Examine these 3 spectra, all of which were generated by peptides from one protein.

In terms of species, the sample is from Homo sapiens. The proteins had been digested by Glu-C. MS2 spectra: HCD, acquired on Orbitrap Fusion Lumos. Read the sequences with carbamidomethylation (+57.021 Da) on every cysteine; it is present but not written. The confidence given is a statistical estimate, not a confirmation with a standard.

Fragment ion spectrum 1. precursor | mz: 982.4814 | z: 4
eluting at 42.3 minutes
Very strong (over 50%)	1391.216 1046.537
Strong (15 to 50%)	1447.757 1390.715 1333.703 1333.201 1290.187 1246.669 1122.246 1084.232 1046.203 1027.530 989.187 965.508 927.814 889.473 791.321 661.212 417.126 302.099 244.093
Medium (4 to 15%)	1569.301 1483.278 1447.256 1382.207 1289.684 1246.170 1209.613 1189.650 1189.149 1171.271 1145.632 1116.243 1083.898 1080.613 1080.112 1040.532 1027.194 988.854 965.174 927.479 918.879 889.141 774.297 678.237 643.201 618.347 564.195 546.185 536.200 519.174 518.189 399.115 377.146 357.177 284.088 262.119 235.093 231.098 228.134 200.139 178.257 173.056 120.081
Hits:
  DGEDFNLGDALDSSNSMQTIQKTTTRRIVDGKVVSE - high
Assigned peaks: 235.09 = y2 | 618.35 = y6 | 1080.11 = y19++ | 1145.63 = y20++ | 1189.15 = y21++ | 1246.17 = y22++ | 1289.68 = y23++ | 1333.20 = y24++ | 889.14 = y24+++ | 1390.72 = y25++ | 927.48 = y25+++ | 1447.26 = y26++ | 965.17 = y26+++ | 988.85 = y27+++ | 1027.19 = y28+++ | 1046.20 = y29+++ | 1083.90 = y30+++ | 173.06 = b2 | 302.10 = b3 | 417.13 = b4 | 564.20 = b5 | 678.24 = b6 | 791.32 = b7 | 1382.21 = y25-NH3++ | 284.09 = b3-H2O | 399.12 = b4-H2O | 546.19 = b5-H2O | 661.21 = b6-NH3 | 774.30 = b7-NH3 | 536.20 = a5 | 244.09 = GDA internal | 357.18 = LGDA internal | 377.15 = DFN internal | 120.08 = imm F | 889.47 = y24+++ M+1 | 927.81 = y25+++ M+1 | 965.51 = y26+++ M+1 | 989.19 = y27+++ M+1 | 1027.53 = y28+++ M+1 | 1046.54 = y29+++ M+1 | 1080.61 = y19++ M+1 | 1084.23 = y30+++ M+1 | 1189.65 = y21++ M+1 | 1246.67 = y22++ M+1 | 1290.19 = y23++ M+1 | 1333.70 = y24++ M+1 | 1391.22 = y25++ M+1 | 1447.76 = y26++ M+1

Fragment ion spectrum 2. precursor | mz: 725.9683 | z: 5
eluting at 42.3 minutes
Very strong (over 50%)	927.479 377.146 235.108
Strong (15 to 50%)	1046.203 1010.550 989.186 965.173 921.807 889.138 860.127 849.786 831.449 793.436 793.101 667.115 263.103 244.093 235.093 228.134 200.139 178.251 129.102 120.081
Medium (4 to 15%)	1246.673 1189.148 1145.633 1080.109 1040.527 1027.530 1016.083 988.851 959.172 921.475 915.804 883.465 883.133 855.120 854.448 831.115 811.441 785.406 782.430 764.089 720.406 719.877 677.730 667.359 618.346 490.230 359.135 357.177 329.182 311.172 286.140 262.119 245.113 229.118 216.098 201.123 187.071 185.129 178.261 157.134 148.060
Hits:
  DFNLGDALDSSNSMQTIQKTTTRRIVDGKVVSE - high
Assigned peaks: 148.06 = y1 | 235.09 = y2 | 618.35 = y6 | 1016.08 = y18++ | 677.73 = y18+++ | 1080.11 = y19++ | 720.41 = y19+++ | 1145.63 = y20++ | 764.09 = y20+++ | 1189.15 = y21++ | 793.10 = y21+++ | 831.12 = y22+++ | 860.13 = y23+++ | 889.14 = y24+++ | 927.48 = y25+++ | 988.85 = y27+++ | 1046.20 = y29+++ | 263.10 = b2 | 377.15 = b3 | 490.23 = b4 | 359.14 = b3-H2O | 235.11 = a2 | 157.13 = AL-CO internal | 185.13 = AL internal | 187.07 = DA internal | 200.14 = NL-CO internal | 201.12 = LD-CO internal | 228.13 = NL internal | 229.12 = LD internal | 244.09 = GDA internal | 262.12 = FN internal | 286.14 = LGD internal | 357.18 = LGDA internal | 120.08 = imm F | 793.44 = y21+++ M+1 | 831.45 = y22+++ M+1 | 989.19 = y27+++ M+1

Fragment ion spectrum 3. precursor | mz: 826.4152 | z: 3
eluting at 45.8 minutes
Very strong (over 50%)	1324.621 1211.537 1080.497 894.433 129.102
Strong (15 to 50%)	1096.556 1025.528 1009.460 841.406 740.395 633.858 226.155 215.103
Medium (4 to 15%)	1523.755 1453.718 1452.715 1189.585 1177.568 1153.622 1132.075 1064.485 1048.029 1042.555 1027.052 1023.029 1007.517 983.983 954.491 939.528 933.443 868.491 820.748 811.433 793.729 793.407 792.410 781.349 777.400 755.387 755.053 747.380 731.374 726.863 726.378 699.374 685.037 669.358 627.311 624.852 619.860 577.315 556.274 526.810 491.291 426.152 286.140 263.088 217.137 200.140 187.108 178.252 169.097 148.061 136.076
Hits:
  VDAPKSQDLAKIMADIRAQYDE - high
Assigned peaks: 148.06 = y1 | 263.09 = y2 | 426.15 = y3 | 781.35 = y6 | 894.43 = y7 | 1009.46 = y8 | 1080.50 = y9 | 1211.54 = y10 | 1324.62 = y11 | 1452.72 = y12 | 726.86 = y12++ | 1523.76 = y13 | 983.98 = y17++ | 1048.03 = y18++ | 1096.56 = y19++ | 731.37 = y19+++ | 1132.08 = y20++ | 755.05 = y20+++ | 1189.59 = y21++ | 215.10 = b2 | 286.14 = b3 | 726.38 = b7 | 841.41 = b8 | 954.49 = b9 | 1025.53 = b10 | 1153.62 = b11 | 577.32 = b11++ | 633.86 = b12++ | 699.37 = b13++ | 792.41 = b15++ | 1007.52 = b10-H2O | 624.85 = b12-H2O++ | 187.11 = a2 | 820.75 = p-NH3+++ | 169.10 = AP internal | 200.14 = AK internal | 226.16 = PK internal | 556.27 = PKSQD internal | 669.36 = PKSQDL internal | 136.08 = imm Y | 755.39 = y20+++ M+1 | 1453.72 = y12 M+1

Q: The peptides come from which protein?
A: Keratin, type I cytoskeletal 18 (KRT18, P05783).

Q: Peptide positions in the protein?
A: VDAPKSQDLAKIMADIRAQYDE (237-258), DGEDFNLGDALDSSNSMQTIQKTTTRRIVDGKVVSE (386-421), DFNLGDALDSSNSMQTIQKTTTRRIVDGKVVSE (389-421).

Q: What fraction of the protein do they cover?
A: 13%, that is 58 of 430 residues.